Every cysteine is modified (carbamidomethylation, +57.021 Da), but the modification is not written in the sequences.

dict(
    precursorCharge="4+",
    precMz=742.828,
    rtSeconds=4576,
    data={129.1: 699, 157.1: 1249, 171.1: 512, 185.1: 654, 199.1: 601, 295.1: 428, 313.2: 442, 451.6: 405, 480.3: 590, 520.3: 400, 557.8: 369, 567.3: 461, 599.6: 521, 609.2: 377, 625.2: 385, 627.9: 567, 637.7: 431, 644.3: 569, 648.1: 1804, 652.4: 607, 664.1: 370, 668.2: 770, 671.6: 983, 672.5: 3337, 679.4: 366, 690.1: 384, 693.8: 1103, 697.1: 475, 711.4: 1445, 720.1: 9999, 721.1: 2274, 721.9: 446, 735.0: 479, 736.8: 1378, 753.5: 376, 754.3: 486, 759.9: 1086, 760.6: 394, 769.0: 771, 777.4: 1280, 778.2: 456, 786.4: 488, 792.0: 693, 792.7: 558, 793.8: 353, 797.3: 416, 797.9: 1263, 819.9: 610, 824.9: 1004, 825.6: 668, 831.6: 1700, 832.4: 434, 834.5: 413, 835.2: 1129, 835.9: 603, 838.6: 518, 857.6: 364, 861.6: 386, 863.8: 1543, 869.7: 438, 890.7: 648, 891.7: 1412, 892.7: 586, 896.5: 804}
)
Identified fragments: a2 or y1-H2O (157.1), b2 (185.1), b5-NH3 (480.3), y12++ (671.6), y13++ (720.1), y14++ (777.4), y23+++ (824.9), y15++ (835.2), y16++ (891.7)
Peptide matches:
- LAPTNS(ph)GGS(ph)GGKLDDPSGASSYYASHRR (50%)
- LAPT(ph)NSGGS(ph)GGKLDDPSGASSYYASHRR (30%)
- LAPT(ph)NS(ph)GGSGGKLDDPSGASSYYASHRR (20%)
From protein: LAS seventeen-binding protein 3 (LSB3, P43603)
Species: Saccharomyces cerevisiae

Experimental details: The sample under study is from Saccharomyces cerevisiae. Proteins reduced/alkylated (TCEP, iodoacetamide), digested with LysC then trypsin, C18 desalted, phosphopeptides enriched with Ti(IV)-IMAC (flow-through kept for total protein); label-free LC-MS/MS on Orbitrap Fusion Lumos. The peptides result from digestion with trypsin. Run on Orbitrap Fusion Lumos. Fragments were measured at unit resolution, so match them within 0.5 m/z.